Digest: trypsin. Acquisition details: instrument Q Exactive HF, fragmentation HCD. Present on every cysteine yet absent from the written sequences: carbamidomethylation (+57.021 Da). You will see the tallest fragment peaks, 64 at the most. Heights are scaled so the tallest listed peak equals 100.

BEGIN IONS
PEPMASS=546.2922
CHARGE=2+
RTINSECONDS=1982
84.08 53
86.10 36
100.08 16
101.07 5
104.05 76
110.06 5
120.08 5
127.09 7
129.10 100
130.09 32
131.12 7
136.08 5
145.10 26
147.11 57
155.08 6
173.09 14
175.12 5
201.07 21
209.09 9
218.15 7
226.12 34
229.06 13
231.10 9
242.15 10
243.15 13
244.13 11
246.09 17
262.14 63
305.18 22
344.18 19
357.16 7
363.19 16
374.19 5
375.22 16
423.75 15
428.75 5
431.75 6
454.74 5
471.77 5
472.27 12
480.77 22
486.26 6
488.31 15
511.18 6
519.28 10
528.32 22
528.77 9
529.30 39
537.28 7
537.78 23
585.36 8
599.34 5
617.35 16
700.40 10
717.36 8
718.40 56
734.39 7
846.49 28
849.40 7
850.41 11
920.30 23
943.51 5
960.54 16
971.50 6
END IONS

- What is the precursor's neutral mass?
  A neutral mass of 1090.570 Da follows from (m/z − 1.00728) × 2.

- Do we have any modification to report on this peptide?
  Yes. To report: formylation on S8.

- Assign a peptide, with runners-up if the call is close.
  {"MNKTELIS[Formyl]K": 0.90}

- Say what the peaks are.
  84.08 K-NH3 immonium
86.10 L/I immonium
104.05 M immonium
129.10 y1-H2O+
130.09 y1-NH3+
147.11 y1+
229.06 b2-NH3+
231.10 internal TE
243.15 internal NK
244.13 y2-H2O+
246.09 b2+
262.14 y2+
344.18 internal TEL
357.16 b3-NH3+
374.19 b3+
375.22 y3+
423.75 y7++
471.77 y8-H2O++
480.77 y8++
488.31 y4+
537.28 prec-H2O++
537.78 prec-NH3++
599.34 y5-H2O+
617.35 y5+
717.36 b6+
718.40 y6+
846.49 y7+
943.51 y8-NH3+
960.54 y8+